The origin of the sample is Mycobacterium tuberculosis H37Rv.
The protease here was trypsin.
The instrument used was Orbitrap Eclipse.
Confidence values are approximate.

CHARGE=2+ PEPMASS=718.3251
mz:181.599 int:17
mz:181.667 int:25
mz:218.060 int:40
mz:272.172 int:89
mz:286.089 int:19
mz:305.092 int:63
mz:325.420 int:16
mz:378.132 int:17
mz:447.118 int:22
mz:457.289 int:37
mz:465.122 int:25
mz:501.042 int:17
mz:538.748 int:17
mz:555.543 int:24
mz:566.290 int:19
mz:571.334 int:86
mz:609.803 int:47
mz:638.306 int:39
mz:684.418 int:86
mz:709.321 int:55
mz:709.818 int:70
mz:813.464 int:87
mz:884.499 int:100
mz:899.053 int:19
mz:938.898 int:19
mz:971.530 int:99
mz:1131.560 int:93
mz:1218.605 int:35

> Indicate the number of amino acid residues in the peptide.
Residue count: 13.

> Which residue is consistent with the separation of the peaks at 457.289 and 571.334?
That is a gap of 114.045, so it matches asparagine (N) (residue mass 114.043).

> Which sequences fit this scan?
C(cam)GSC(cam)SAEINGKPR [0.99]

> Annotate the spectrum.
y8 = 884.50, y9 = 971.53, y10 = 1131.56, y2 = 272.17, y7 = 813.46, y6 = 684.42, y5 = 571.33, precursor-NH3++ = 709.82, b3 = 305.09, precursor-H2O++ = 709.32, y11++ = 609.80, b2 = 218.06, y12++ = 638.31, y4 = 457.29, y11 = 1218.61, b4 = 465.12, b4-H2O = 447.12, y10++ = 566.29

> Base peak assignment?
That's y8 at m/z 884.499, in other words the last 8 residues (AEINGKPR), charge 1+.

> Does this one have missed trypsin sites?
No site was missed.